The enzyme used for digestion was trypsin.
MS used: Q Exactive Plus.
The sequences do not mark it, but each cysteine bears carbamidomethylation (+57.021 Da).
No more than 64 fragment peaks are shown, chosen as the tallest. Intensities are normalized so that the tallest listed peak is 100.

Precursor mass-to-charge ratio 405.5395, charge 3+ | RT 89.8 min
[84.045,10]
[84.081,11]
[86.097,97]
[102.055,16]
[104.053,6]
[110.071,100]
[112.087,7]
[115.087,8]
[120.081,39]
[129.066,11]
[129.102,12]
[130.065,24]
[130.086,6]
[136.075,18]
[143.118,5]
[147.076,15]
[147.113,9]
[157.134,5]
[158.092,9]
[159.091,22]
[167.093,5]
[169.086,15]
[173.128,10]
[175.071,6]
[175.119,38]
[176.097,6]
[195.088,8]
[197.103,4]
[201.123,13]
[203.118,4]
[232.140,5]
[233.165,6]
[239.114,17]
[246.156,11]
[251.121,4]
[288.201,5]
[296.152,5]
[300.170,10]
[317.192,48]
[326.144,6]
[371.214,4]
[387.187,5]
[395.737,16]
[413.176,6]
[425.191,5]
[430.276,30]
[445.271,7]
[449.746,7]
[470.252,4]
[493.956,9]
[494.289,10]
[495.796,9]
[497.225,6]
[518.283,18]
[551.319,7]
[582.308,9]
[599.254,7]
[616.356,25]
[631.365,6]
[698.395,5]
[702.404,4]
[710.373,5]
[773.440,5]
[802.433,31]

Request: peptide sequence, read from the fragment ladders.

The precursor's neutral mass is 1213.597 Da, given m/z 405.5395 and charge 3+.

The y series goes from the C-terminus, and its starting value is water plus a proton (19.018):
y1 175.119: +156.101 = R
y2 246.156: +71.037 = A
y3 317.192: +71.036 = A
y4 430.276: +113.084 = L/I
y5 616.356: +186.080 = W
y6 802.433: +186.077 = W
Subtracting the last y ion from MH+: 412.17 = a gap, left open

b ladder, read from the N-terminal end, beginning with a proton (1.007):
b2 175.071: +174.064 = maybe S + S
b4 413.176: +238.105 = possibly H + T (order not shown)
b5 599.254: +186.078 = W

These singly charged ions give only part of the sequence: <gap 174.064><gap 238.105>WWLAAR. L = Leu or Ile.

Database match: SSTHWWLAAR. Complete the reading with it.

174.064 = SS (calculated 174.064)
238.105 = TH (calculated 238.107)
The peptide's calculated mass is 1213.599 Da.

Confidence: confident, 99%
Interpreted peaks:
- 175.119: y1
- 246.156: y2
- 317.192: y3
- 430.276: y4
- 616.356: y5
- 802.433: y6
- 470.252: y7²⁺
- 175.071: b2
- 413.176: b4
- 599.254: b5
- 158.092: y1-NH3
- 147.076: a2
- 239.114: TH internal
- 300.170: WL internal
- 326.144: STH internal
- 425.191: THW internal
- 86.097: L/I immonium
- 110.071: H immonium
- 112.087: R-NH3 immonium
- 159.091: W immonium